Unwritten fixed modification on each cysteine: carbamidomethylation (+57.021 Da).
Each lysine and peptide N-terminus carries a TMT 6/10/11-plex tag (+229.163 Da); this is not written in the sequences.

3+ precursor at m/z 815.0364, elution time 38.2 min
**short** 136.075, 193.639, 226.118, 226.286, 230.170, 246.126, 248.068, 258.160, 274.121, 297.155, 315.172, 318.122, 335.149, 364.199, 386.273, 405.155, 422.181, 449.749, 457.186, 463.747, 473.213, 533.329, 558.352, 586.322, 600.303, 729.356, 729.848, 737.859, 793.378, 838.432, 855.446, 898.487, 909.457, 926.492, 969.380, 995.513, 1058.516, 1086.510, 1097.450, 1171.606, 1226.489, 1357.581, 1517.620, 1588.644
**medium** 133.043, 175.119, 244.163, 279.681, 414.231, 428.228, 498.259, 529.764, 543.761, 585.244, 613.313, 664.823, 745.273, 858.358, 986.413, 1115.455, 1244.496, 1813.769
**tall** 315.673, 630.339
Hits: {"REDPQACIEEQLCYSCR": "near certain"}
Mods: only the fixed ones
Formula: C96[13C]4H160N29[15N]O35S3
Mass error: -2.3 ppm
Share of listed intensity explained: 80%
Bond coverage: 16 of 16
Precursor neutral mass: 2442.087 Da
Order not shown by the fragments: none
Marked peaks:
| m/z | ion |
|---|---|
| 175.119 | y1 |
| 335.149 | y2 |
| 422.181 | y3 |
| 585.244 | y4 |
| 745.273 | y5 |
| 858.358 | y6 |
| 986.413 | y7 |
| 1115.455 | y8 |
| 1244.496 | y9 |
| 1357.581 | y10 |
| 1517.620 | y11 |
| 1588.644 | y12 |
| 1813.769 | y14 |
| 386.273 | b1 |
| 193.639 | b1++ |
| 258.160 | b2++ |
| 630.339 | b3 |
| 315.673 | b3++ |
| 364.199 | b4++ |
| 855.446 | b5 |
| 428.228 | b5++ |
| 926.492 | b6 |
| 463.747 | b6++ |
| 1086.510 | b7 |
| 543.761 | b7++ |
| 600.303 | b8++ |
| 664.823 | b9++ |
| 793.378 | b11++ |
| 318.122 | y2-NH3 |
| 405.155 | y3-NH3 |
| 969.380 | y7-NH3 |
| 1097.450 | y8-H2O |
| 1226.489 | y9-H2O |
| 613.313 | b3-NH3 |
| 838.432 | b5-NH3 |
| 909.457 | b6-NH3 |
| 898.487 | a6 |
| 1058.516 | a7 |
| 226.118 | int(PQ) |
| 246.126 | int(CI-CO) |
| 248.068 | int(SC) |
| 274.121 | int(CI) |
| 297.155 | int(PQA) |
| 457.186 | int(PQAC) |
| 473.213 | int(QACI) |
| 133.043 | immonium C(cam) |
| 136.075 | immonium Y |
| 230.170 | tag ion |

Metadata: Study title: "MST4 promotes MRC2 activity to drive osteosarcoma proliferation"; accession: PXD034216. Source species: Homo sapiens. Recorded for this sample: strain: SaOS-2; material: osteosarcoma cells; tmt mix: MST4 overexpression and empty vector control, three replicates each. The protease used was trypsin. Spectra were recorded on Orbitrap Fusion using HCD fragmentation.